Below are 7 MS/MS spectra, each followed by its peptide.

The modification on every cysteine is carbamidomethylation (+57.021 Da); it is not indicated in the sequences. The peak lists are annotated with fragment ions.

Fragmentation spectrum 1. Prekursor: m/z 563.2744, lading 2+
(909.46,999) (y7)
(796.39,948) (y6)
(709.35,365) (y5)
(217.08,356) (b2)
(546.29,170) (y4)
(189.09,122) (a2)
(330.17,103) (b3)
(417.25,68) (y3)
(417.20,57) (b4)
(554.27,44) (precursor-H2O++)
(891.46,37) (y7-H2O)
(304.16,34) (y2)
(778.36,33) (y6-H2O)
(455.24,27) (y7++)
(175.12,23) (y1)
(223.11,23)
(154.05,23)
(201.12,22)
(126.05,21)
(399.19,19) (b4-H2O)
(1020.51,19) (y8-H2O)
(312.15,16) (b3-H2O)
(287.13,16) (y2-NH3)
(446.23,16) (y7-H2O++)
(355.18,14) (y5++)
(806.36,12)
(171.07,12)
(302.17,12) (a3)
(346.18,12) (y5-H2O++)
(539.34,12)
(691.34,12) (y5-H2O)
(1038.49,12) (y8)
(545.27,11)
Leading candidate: SELSYELER, near certain, 99%
Mods: none | Explained intensity: 96% | Order not fixed by the main ion series: none

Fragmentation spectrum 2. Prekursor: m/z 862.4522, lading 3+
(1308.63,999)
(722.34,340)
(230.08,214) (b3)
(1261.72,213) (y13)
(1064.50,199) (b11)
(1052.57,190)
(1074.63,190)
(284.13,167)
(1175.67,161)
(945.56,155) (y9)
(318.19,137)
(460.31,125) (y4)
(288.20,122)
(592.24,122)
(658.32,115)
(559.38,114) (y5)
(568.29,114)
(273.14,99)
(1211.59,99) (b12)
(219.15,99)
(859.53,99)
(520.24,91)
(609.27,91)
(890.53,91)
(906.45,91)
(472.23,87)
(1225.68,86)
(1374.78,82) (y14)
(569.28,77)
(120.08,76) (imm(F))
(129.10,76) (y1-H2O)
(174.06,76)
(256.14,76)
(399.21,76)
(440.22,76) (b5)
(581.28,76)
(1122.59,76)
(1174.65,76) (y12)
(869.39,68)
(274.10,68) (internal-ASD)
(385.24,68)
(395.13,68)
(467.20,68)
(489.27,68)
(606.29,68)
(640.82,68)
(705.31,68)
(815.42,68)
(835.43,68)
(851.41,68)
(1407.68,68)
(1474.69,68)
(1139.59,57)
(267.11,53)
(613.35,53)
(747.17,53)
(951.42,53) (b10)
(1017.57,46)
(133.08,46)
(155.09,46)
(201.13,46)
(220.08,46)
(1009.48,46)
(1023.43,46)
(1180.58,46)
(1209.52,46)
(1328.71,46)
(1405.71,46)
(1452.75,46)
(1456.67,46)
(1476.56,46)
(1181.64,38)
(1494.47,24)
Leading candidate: DGGIPADPNNIFLSTGASDAIVTVLK, very likely, 90%
Mods: none | Explained intensity: 22% | Source protein: Alanine aminotransferase 1 (PPP1R16A, A0A287BMB4) | Protein's organism: Sus scrofa | Order not fixed by the main ion series: D1-G3, I4-P5, A6-N10, T15-A17, S18-I21, T23-K26

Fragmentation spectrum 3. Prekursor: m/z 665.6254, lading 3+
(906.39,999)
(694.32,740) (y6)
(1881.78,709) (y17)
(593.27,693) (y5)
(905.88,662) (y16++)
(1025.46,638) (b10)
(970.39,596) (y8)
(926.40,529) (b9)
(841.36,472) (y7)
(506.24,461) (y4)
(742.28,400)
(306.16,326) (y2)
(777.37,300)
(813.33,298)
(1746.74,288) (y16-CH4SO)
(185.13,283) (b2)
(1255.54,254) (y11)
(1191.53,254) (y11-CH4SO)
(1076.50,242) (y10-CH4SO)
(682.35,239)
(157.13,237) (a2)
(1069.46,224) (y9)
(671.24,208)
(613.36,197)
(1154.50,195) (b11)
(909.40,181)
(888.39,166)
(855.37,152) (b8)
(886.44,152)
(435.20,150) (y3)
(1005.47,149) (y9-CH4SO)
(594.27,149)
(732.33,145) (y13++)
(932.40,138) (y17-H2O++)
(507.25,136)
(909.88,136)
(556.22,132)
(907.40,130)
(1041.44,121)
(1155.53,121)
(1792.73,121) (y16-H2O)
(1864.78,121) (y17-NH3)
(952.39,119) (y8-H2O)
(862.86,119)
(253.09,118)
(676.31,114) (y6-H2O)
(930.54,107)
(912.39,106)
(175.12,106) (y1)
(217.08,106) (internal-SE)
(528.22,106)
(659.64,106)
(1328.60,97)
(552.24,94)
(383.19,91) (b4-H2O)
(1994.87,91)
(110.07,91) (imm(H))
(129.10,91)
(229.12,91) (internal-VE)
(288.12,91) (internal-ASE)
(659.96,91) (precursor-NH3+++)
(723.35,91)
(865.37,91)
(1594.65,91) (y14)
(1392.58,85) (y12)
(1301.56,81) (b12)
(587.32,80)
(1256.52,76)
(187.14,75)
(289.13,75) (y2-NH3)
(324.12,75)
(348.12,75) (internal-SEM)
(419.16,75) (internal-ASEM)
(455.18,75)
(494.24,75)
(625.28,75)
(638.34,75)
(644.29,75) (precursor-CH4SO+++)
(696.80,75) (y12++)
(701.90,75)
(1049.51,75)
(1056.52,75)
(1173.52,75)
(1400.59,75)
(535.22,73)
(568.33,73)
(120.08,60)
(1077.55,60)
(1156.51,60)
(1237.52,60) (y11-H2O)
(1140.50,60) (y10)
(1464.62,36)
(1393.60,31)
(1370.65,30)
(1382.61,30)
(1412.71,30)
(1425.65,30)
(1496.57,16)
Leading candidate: IASEMAHDAVEM[Oxidation]TSAEMR, near certain, 99%
Mods: oxidation on M12 | Explained intensity: 61% | Source protein: A-kinase anchoring protein 4 (AKAP4, A0A286ZWH7) | Protein's organism: Sus scrofa | Order not fixed by the main ion series: S3-E4

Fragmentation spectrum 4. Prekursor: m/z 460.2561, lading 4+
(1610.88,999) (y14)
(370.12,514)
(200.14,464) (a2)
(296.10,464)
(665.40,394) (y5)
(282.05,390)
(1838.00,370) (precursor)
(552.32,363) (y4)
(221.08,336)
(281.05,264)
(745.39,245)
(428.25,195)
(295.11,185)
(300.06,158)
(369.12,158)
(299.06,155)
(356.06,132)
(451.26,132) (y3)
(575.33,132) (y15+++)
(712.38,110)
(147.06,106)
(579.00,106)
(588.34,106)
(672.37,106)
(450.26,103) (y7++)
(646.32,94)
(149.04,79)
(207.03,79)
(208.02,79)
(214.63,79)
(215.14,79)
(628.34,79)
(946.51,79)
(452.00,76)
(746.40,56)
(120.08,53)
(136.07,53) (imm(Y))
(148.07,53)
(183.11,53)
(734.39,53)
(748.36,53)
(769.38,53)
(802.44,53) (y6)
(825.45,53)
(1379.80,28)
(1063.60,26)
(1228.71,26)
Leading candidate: NLGSNRPLSPHITIYR, very likely, 90%
Mods: none | Explained intensity: 38% | Source protein: Succinate dehydrogenase cytochrome b560 subunit, mitochondrial (SDHC, D0VWV4) | Protein's organism: Sus scrofa | Order not fixed by the main ion series: G3-S9, I14-R16

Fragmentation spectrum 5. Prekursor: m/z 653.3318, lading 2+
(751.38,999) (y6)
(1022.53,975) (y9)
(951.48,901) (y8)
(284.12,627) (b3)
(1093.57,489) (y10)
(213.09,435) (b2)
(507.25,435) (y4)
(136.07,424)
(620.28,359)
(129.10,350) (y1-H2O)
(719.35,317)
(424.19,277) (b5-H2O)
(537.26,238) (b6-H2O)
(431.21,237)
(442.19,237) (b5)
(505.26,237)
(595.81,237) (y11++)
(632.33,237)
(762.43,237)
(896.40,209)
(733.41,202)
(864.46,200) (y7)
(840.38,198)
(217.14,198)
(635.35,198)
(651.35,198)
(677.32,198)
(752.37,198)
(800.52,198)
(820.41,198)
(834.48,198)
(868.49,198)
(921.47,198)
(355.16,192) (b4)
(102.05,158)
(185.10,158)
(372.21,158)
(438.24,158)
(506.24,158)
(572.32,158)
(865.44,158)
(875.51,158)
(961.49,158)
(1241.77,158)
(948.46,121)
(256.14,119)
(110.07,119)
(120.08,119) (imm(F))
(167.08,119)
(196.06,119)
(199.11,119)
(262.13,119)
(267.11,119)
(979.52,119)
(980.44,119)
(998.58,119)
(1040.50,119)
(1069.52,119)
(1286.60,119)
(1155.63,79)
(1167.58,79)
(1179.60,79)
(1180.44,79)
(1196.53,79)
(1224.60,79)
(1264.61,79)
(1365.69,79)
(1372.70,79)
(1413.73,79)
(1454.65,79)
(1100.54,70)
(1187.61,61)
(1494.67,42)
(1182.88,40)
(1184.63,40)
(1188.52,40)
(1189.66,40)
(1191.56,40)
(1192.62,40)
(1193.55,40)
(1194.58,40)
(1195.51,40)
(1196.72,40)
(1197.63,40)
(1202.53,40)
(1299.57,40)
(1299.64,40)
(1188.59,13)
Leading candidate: DPAASLPFWSSK, very likely, 90%
Mods: none | Explained intensity: 41% | Order not fixed by the main ion series: P7-F8, W9-K12

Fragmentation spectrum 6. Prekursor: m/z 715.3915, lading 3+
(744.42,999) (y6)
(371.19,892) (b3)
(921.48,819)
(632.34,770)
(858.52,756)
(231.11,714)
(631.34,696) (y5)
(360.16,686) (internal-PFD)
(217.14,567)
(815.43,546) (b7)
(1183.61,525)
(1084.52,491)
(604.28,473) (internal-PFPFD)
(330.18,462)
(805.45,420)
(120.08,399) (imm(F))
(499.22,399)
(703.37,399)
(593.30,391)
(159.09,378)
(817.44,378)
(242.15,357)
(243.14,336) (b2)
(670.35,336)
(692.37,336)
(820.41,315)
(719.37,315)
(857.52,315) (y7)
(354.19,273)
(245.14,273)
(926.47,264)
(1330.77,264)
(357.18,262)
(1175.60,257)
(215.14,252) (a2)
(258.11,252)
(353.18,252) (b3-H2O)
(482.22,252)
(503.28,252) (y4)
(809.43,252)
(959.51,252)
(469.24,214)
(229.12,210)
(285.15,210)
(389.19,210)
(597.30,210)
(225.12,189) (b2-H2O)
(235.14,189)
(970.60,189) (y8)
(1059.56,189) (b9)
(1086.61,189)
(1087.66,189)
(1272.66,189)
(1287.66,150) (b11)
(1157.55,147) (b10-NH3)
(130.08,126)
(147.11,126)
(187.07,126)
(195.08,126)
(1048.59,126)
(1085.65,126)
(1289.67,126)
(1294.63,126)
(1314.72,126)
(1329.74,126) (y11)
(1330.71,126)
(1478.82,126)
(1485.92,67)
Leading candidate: LEQLSPFPFDLLLQEVQK, near certain, 99%
Mods: none | Explained intensity: 32% | Order not fixed by the main ion series: L1-E2, L4-F7, P8-F9, E15-K18

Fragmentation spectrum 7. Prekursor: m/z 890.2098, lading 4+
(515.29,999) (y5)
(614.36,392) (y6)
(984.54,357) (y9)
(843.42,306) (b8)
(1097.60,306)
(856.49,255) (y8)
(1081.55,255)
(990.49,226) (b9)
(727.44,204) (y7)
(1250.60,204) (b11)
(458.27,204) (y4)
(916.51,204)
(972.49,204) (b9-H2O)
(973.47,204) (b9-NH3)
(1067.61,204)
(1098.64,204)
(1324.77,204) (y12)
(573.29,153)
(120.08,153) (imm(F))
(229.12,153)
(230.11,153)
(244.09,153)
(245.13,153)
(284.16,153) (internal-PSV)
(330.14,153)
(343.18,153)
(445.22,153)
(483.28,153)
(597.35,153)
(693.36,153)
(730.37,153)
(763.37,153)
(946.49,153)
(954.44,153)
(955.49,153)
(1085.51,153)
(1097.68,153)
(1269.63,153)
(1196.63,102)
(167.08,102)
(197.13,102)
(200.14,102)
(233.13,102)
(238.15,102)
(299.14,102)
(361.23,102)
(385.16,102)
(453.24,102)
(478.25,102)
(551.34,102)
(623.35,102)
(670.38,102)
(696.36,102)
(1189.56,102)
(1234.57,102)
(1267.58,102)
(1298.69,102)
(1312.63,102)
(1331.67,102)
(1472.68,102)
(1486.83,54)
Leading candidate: GQLTTDQVFPYPSVLNEDQTQVLQELVGPVSR, very likely, 90%
Mods: none | Explained intensity: 39% | Source protein: Very long-chain specific acyl-CoA dehydrogenase, mitochondrial (ACADVL, A0A0B8RTA8) | Protein's organism: Sus scrofa | Order not fixed by the main ion series: G1-V8, P10-Y11, P12-T20, Q21-L23, P29-R32

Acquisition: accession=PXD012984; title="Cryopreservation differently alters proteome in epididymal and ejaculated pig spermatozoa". Taxon: Sus scrofa domesticus. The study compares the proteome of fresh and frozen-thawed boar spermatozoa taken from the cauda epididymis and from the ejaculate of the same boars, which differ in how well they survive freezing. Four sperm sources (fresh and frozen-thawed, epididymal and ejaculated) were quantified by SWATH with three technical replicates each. Sample conditions: material: spermatozoa. For digestion, trypsin was used. Acquisition was done on TripleTOF 5600.